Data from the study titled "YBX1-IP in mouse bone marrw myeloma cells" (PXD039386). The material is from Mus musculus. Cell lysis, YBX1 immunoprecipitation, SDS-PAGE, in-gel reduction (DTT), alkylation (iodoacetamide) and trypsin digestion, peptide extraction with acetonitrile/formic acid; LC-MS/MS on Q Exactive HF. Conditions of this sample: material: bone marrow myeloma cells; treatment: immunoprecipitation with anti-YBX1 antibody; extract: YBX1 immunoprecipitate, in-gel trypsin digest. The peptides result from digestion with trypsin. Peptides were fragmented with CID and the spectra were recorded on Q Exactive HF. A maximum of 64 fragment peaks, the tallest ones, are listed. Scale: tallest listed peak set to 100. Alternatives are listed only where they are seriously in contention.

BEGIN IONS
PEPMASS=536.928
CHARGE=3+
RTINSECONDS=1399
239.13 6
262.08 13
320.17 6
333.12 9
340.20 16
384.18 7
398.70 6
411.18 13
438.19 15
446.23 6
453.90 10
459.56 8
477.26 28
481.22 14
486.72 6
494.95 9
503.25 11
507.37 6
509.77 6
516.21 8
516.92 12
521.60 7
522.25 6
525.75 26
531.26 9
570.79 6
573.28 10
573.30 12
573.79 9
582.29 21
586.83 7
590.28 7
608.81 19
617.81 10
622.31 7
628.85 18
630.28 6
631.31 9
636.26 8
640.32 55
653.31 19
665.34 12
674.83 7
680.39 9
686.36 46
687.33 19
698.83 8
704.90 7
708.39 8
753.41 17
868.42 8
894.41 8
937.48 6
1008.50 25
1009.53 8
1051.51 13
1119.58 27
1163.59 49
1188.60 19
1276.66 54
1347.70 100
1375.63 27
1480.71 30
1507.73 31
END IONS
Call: TC[+57.0215]AILC[+57.0215]HIYHHAL
Confidence: near certain, 99%
Modifications: carbamidomethylation on C2 and carbamidomethylation on C6; Formula: C71H109N21O18S2; Calculated mass: 1607.7701 Da; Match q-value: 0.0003; Source protein: Eukaryotic translation initiation factor 3 subunit C (Eif3c, Q8R1B4); Protein positions: 564-576; Organism: Mus musculus; Termini: one end was not made by the enzyme; Order not fixed by the main ion series: C6-H7, H11-L13
Peak annotations:
340.20 → y3
477.26 → y4
239.13 → y4(2+)
640.32 → y5
753.41 → y6
525.75 → y8(2+)
1163.59 → y9
582.29 → y9(2+)
1276.66 → y10
1347.70 → y11
1507.73 → y12
503.25 → y12(3+)
262.08 → b2
333.12 → b3
531.26 → precursor-NH3(3+)
411.18 → int. LC[+57.0215]H
438.19 → int. YHH